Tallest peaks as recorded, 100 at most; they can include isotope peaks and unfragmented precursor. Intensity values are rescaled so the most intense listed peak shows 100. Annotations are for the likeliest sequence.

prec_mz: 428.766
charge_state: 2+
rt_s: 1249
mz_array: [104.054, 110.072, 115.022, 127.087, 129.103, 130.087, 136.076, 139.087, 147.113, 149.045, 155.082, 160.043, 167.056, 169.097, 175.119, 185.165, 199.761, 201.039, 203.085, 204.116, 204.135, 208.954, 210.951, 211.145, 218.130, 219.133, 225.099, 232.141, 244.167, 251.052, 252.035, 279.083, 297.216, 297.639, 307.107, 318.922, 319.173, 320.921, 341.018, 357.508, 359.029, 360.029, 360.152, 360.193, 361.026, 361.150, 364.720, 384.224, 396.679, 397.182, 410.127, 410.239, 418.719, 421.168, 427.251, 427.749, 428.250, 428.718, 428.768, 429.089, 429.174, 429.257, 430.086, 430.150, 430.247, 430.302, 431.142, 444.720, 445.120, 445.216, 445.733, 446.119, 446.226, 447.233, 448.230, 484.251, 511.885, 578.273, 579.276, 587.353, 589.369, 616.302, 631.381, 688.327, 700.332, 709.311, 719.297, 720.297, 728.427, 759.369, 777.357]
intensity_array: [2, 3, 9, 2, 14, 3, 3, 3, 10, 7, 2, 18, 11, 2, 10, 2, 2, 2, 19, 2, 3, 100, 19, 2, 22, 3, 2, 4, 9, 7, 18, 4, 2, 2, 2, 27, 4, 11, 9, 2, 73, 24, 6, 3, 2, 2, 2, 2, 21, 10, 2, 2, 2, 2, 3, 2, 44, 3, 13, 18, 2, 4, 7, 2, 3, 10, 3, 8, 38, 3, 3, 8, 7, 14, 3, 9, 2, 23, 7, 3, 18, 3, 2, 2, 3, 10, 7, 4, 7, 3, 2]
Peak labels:
  175.119 y1
  232.141 y2
  319.173 y3
  364.720 y6++
  428.768 prec++
  631.381 y5
  728.427 y6
Proposed sequence: KPRRSGR
Assignment confidence: fairly confident, 90%
Other contenders: none in contention
Modified residues: none
Chemical formula: C34H65N17O9
Intensity explained: 5%
Bond coverage: 5 of 6
Species: Rattus norvegicus
Neutral mass: 855.517 Da
Order not shown by the fragments: none

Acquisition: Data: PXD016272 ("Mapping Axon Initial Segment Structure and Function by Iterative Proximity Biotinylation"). Source organism: Rattus norvegicus. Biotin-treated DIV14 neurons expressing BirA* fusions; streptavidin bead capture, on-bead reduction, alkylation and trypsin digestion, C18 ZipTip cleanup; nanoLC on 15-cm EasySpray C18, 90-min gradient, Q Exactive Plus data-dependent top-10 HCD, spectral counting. Recorded for this sample: strain: Sprague-Dawley; material: primary hippocampal neurons; extract: streptavidin pull-down of biotinylated proteins. Proteolysis: trypsin. Fragmentation = HCD.